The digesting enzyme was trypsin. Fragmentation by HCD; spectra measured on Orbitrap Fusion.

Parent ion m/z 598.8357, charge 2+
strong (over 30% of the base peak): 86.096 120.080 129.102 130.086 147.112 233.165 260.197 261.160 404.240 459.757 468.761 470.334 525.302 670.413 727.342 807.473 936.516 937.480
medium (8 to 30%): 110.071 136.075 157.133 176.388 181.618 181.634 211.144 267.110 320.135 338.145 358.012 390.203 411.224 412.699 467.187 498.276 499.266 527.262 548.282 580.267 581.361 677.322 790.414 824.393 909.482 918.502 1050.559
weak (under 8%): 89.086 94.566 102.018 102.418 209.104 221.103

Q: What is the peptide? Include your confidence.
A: FLEHAEPLLK (99%)

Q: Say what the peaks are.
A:
86.096 Imm-L/I
110.071 Imm-H
120.080 Imm-F
129.102 y1-H2O
130.086 y1-NH3
147.112 y1
209.104 HA internal
211.144 PL internal
233.165 a2
260.197 y2
261.160 b2
267.110 EH internal
320.135 EHA-H2O internal
338.145 EHA internal
390.203 b3
404.240 y7++
411.224 AEPL internal
412.699 b7++
459.757 y8-H2O++
467.187 EHAE internal
468.761 y8++
470.334 y4
499.266 a4
525.302 y9++
527.262 b4
581.361 y5-H2O
670.413 y6
727.342 b6
807.473 y7
824.393 b7
909.482 a8
918.502 y8-H2O
936.516 y8
937.480 b8
1050.559 b9

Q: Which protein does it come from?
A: ATP-dependent zinc metalloprotease FTSH 3, mitochondrial (FTSH3, Q84WU8), residues 596 to 605; it is shared, with other genes numbering 3.